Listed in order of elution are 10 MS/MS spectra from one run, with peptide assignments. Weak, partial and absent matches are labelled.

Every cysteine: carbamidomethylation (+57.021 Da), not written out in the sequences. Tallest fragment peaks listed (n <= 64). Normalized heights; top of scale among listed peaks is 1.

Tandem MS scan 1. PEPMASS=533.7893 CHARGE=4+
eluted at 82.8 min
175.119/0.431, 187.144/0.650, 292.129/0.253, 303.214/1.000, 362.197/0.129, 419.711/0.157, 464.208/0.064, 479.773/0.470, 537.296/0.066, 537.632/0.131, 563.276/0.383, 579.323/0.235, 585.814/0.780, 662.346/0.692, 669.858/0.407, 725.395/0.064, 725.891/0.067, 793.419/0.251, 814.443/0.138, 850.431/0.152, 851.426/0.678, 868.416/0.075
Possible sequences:
#1 VTHAVAVDPAPDLRAEADKR via the M+1 peak - 0.90
Order taken from the database: V1-A6, V7-D8, P9-A10, P11-D12, L13-D18
Fragment ions: 303.214 y2, 585.814 y10²⁺, 479.773 y8²⁺, 175.119 y1, 669.858 y12²⁺, 793.419 b8, 579.323 b6

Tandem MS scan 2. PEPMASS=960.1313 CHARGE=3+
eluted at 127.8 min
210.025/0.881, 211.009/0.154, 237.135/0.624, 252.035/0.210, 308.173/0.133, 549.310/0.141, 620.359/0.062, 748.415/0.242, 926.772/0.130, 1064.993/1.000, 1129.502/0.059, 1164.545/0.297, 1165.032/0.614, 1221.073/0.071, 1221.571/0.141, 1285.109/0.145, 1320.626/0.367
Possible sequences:
#1 VHAQLAQPGTCGAGYNTLRFDDEVTR via the M+2 peak - 0.60
#2 anything else - 0.40
Fragment ions: 1064.993 y19²⁺, 237.135 b2, 1320.626 y24²⁺, 1164.545 y21²⁺, 748.415 b7, 1285.109 y23²⁺, 549.310 b5, 1221.571 y22²⁺+i, 308.173 b3, 1221.073 y22²⁺, 620.359 b6

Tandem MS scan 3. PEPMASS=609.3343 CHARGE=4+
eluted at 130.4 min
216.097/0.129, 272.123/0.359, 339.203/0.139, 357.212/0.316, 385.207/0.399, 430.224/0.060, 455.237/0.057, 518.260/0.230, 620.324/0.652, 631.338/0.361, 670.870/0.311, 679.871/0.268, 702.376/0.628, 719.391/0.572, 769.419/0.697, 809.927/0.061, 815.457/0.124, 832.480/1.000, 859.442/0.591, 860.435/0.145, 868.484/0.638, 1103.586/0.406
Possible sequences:
#1 AVKPIPEGQHSITPYLAINDAAK via the M+1 peak - 0.60
#2 anything else - 0.40
Fragment ions: 702.376 y7, 719.391 b14-H2O²⁺, 631.338 y6, 670.870 b13-H2O²⁺, 679.871 b13²⁺, 518.260 y5, 815.457 y8, 809.927 b15²⁺

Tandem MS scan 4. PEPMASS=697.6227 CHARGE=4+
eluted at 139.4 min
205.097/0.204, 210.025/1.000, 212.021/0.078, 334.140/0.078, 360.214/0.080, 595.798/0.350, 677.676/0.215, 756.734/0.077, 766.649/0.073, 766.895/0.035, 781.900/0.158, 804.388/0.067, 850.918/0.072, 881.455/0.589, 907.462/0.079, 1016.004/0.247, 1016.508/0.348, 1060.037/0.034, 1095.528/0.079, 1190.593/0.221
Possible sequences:
#1 GFEALGVSLVIHPHNPHVPTSHANVR via the M+2 peak - 0.60
#2 anything else - 0.40
Fragment ions: 881.455 y8, 205.097 b2, 781.900 y14²⁺, 334.140 b3, 756.734 y21³⁺

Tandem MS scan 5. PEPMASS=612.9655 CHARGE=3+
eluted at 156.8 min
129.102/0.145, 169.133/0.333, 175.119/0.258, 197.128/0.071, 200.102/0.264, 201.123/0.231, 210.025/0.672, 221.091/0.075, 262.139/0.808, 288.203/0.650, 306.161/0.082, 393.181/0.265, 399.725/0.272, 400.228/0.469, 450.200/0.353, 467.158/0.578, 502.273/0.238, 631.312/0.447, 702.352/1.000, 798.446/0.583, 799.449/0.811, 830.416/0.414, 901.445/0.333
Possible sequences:
#1 WFTPGFAQAQAEQAQR via the M+1 peak - 0.90
Order taken from the database: W1-Q8, Q13-Q15
Fragment ions: 702.352 y6, 631.312 y5, 830.416 y7, 901.445 y8, 175.119 y1, 502.273 y4, 306.161 a2

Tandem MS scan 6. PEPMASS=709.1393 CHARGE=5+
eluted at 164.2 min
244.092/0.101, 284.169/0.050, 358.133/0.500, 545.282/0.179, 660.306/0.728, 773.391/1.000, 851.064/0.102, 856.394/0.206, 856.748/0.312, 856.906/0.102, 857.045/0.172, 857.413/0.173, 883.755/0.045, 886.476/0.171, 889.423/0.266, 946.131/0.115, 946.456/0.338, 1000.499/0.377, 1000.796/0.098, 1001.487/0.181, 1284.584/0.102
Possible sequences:
#1 AINDQYGIVN[+0.9840]GHVETVHSFTNDQNLIDNFHK via the M+1 peak - 0.45
#2 AINDQYGIVNGHVETVHSFTNDQN[+0.9840]LIDNFHK via the M+1 peak - 0.30
#3 AINDQYGIVNGHVETVHSFTN[+0.9840]DQNLIDNFHK via the M+1 peak - 0.10
#4 anything else - 0.15
Fragment ions (top candidate): 773.391 y6, 660.306 y5, 358.133 internal NDQ, 1000.499 y26³⁺, 889.423 y23³⁺, 856.394 y22³⁺, 545.282 y4, 857.413 b8-H2O, 886.476 y7, 946.131 y25³⁺, 244.092 internal DQ, 284.169 y2

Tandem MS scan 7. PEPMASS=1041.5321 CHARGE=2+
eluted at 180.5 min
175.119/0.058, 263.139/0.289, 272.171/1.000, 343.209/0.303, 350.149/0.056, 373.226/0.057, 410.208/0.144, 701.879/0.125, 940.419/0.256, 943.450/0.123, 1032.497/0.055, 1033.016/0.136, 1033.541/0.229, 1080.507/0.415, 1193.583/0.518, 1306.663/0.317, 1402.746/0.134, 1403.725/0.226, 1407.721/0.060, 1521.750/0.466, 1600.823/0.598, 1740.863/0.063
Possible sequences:
#1 YVFAPTPATLYNQEITPR via the M+1 peak - 0.50
#2 YVFAPTPATLYN[+0.9840]QEITPR - 0.20
#3 YVFAPTPATLYNQ[+0.9840]EITPR - 0.10
#4 anything else - 0.20
Fragment ions (top candidate): 272.171 y2, 1600.823 y14, 263.139 b2, 410.208 b3, 1402.746 y12, 701.879 y12²⁺, 175.119 y1, 373.226 y3

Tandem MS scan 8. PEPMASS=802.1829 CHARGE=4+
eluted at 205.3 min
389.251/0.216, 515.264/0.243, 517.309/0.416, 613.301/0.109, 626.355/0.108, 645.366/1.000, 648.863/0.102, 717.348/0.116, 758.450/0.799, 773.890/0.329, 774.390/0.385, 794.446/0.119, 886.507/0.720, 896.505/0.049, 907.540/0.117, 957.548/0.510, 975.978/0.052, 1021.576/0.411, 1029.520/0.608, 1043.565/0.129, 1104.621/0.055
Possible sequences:
#1 VAGREIPALNPTSLTIEDGQVFGLIGHSGAGK via the M+1 peak - 0.60
#2 anything else - 0.40
Fragment ions: 1021.576 b10, 1043.565 y11, 794.446 b8, 907.540 b9, 613.301 y7, 626.355 b6, 896.505 y10

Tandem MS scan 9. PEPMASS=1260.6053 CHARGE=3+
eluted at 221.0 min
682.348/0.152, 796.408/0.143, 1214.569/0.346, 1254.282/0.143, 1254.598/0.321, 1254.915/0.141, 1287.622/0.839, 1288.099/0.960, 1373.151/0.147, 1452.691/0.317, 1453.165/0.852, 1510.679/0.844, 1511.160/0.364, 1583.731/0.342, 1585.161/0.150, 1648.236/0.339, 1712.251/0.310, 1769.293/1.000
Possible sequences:
#1 IKIEQFDCAVFN[+0.9840]GEYVTGDIDEAYLDRIEQAR via the M+1 peak - 0.90
Order taken from the database: I1-K2, I3-E4, Q5-F6, A9-V10, N12-D19, I20-D21, E22-R32
Fragment ions: 1769.293 y30²⁺, 1288.099 y22²⁺, 1453.165 y25²⁺, 1510.679 y26²⁺, 1214.569 y21²⁺, 1648.236 y28²⁺, 1254.598 parent-NH3³⁺, 682.348 y11²⁺, 1373.151 y24²⁺, 796.408 y13²⁺, 1254.282 parent-H2O³⁺

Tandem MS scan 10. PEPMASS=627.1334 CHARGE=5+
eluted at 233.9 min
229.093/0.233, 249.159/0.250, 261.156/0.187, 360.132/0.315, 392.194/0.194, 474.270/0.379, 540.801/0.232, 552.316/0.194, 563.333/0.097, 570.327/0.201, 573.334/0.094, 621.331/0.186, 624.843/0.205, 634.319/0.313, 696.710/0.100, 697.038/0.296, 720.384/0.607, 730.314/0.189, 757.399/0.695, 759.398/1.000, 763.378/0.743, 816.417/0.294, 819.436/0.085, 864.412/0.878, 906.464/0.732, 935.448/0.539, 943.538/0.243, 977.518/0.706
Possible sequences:
#1 QSLLQLCQALEAHFIEPAHGLMLEKPR via the M+2 peak - 0.90
Order taken from the database: Q1-Q5, C7-Q8, L10-H13, F14-E16, P17-A18, G20-R27
Fragment ions: 720.384 y19³⁺, 360.132 internal CQA, 816.417 y21³⁺, 943.538 y8, 540.801 y9²⁺, 624.843 y11²⁺, 570.327 b5, 552.316 b5-H2O, 696.710 y18³⁺, 819.436 y14²⁺

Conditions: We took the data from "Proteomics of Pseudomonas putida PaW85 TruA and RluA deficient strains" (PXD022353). Sample organism: Pseudomonas putida KT2440. Conditions of this sample: strain: PaW85 (KT2440 isogenic); material: whole cells; genotype: truA deletion; medium: M9 glucose + casamino acids; time: mid-log phase. The digestion used trypsin. The data come from LTQ Orbitrap XL.